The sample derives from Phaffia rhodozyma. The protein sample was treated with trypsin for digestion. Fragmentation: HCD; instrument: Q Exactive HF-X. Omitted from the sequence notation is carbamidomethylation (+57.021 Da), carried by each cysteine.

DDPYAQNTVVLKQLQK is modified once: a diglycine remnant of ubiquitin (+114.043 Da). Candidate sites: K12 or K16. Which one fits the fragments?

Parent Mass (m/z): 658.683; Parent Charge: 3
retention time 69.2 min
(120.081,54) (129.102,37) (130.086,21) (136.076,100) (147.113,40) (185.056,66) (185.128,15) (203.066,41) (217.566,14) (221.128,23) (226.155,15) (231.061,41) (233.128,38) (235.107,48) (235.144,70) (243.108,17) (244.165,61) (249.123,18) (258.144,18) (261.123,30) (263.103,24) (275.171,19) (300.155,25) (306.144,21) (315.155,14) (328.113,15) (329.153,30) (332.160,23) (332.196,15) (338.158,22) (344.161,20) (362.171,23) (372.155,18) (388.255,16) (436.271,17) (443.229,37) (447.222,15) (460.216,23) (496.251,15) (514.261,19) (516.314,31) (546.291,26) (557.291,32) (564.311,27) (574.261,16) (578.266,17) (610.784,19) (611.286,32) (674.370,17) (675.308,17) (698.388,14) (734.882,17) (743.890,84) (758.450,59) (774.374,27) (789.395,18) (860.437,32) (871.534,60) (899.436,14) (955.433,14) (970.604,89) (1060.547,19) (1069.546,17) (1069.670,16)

What is seen for y1 at 147.113, y2 at 275.171 and y4 at 516.314 fits K12 and does not fit K16. Modification site K12, peptide DDPYAQNTVVLK(+114.04)QLQK.

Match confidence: secure
What each peak is:
y1-H2O	129.10
y1-NH3	130.09
immonium Y	136.08
y1	147.11
a2	203.07
b2	231.06
y2-NH3	258.14
y2	275.17
b3	328.11
internal PYA	332.16
y3	388.26
y6^2	436.27
internal PYAQ	460.22
y4	516.31
internal PYAQN	574.26
internal PYAQNT	675.31
y5	758.45
y6	871.53
y7	970.60
y8	1069.67